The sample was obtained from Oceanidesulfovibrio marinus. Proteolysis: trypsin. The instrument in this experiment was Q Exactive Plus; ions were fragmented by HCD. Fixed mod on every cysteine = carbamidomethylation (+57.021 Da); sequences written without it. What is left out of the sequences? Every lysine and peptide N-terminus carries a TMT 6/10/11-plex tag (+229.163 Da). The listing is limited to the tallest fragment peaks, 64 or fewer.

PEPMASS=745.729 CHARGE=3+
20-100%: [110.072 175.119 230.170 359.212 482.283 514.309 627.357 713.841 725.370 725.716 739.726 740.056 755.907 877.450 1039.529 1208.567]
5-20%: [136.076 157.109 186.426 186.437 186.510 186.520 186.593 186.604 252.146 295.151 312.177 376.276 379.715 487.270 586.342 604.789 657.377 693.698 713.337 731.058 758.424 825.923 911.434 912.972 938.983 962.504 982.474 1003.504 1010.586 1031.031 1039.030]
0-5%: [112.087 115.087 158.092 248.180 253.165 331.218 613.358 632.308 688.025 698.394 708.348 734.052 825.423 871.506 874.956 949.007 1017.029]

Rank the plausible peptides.
EQVATIRPEAADQDAVHR
P(correct): 99%
Competing matches: none close

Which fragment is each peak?
mz,ion
110.072,imm(H)
112.087,imm(R-17)
157.109,y1-18
158.092,y1-17
175.119,y1
230.170,cleaved tag
295.151,y2-17
312.177,y2
331.218,a1
359.212,b1
482.283,y4
487.270,b2
514.309,b7^2
586.342,b3
604.789,y11^2
627.357,b9^2
657.377,b4
698.394,b11^2
708.348,y6-17
725.370,y6
739.726,precursor-18^3
740.056,precursor-17^3
755.907,b12^2
758.424,b5
825.423,y15^2
825.923,y15^2 iso1
871.506,b6
874.956,y16^2
877.450,b14^2
911.434,y8
912.972,b15^2
938.983,y17^2
962.504,b16^2
982.474,y9
1010.586,b7-17
1031.031,b17^2
1208.567,y11

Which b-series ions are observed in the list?
b1, b2, b3, b4, b5, b6, b7, b9, b11, b12, b14, b15, b16 and b17.